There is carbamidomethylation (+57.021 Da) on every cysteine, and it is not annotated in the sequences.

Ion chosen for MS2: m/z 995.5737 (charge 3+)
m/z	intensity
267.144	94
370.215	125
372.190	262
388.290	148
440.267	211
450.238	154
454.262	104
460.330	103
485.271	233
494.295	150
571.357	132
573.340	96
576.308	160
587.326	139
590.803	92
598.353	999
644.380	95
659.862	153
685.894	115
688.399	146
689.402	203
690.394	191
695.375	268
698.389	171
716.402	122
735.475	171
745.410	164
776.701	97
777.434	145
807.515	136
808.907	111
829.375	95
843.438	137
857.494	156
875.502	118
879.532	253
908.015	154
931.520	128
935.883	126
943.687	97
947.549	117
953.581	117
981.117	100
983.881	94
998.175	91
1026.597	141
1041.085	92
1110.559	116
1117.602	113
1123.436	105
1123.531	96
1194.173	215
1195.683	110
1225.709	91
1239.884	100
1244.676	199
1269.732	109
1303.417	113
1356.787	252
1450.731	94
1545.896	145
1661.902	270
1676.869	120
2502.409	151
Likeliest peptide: NKELIPLAFFISVAATGATSFALYALKK (probable)
Chemical formula: C143H226N32O37; Theoretical neutral mass: 2983.6787 Da; Precursor error: +6.9 ppm; Explained intensity: 35%; Bonds covered: 11 of 27; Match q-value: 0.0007; Protein: Normal mucosa of esophagus-specific gene 1 protein (Nmes1, Q810Q5); Location: 10-37; Neutral mass: 2983.699 Da
Peak assignments: 372.190 b3+ | 388.290 y3+ | 440.267 b8++ | 485.271 b4+ | 587.326 b10++ | 598.353 b5+ | 685.894 y13++ | 689.402 internal PLAFFI | 735.475 y6+ | 879.532 b8+ | 953.581 y8+ | 1026.597 b9+ | 1194.173 y23++ | 1195.683 y11-NH3+ | 1269.732 y12+

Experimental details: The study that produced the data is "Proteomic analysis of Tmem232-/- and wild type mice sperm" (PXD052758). organism=Mus musculus. The sample: material: sperm from caudal epididymis; time: 8 weeks old; multiplexed genotypes: Tmem232 knockout and wild type. Digestion protease: trypsin. Instrument: timsTOF Pro. Fragment m/z values are singly charged equivalents where a charge could be assigned, and as recorded otherwise.